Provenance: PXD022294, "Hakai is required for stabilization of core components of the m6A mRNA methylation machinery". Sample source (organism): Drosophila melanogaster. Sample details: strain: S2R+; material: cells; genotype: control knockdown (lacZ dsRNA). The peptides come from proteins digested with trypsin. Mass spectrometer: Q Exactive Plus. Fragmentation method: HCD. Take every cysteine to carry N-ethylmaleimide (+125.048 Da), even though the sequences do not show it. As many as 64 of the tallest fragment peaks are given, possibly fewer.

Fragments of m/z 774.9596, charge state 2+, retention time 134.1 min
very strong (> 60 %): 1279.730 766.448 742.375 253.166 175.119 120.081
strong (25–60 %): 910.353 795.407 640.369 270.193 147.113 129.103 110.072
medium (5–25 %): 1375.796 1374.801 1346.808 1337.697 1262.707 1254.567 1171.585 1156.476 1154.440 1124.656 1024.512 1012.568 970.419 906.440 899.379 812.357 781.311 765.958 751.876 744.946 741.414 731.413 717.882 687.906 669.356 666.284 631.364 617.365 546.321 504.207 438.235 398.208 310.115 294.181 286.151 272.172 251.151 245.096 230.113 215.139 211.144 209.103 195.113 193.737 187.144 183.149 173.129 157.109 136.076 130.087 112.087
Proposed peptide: IRPAVQQIFAHLR
Probability correct: 90%
Modifications: none
Formula: C71H117N23O16
Precursor mass error: -0.1 ppm
Order not shown by the fragments: I1-R2, P3-V5, Q6-A10
Peaks accounted for: 175.119 = y1, 1012.568 = y8, 1279.730 = y11, 640.369 = y11²⁺, 270.193 = b2, 1124.656 = b10, 631.364 = b11²⁺, 1374.801 = b12, 687.906 = b12²⁺, 157.109 = y1-H2O, 1262.707 = y11-NH3, 253.166 = b2-NH3, 1346.808 = a12, 765.958 = p-H2O²⁺, 766.448 = p-NH3²⁺, 209.103 = int. AH, 251.151 = int. HL, 110.072 = imm(H), 112.087 = imm(R-NH3), 120.081 = imm(F), 1375.796 = b12 13C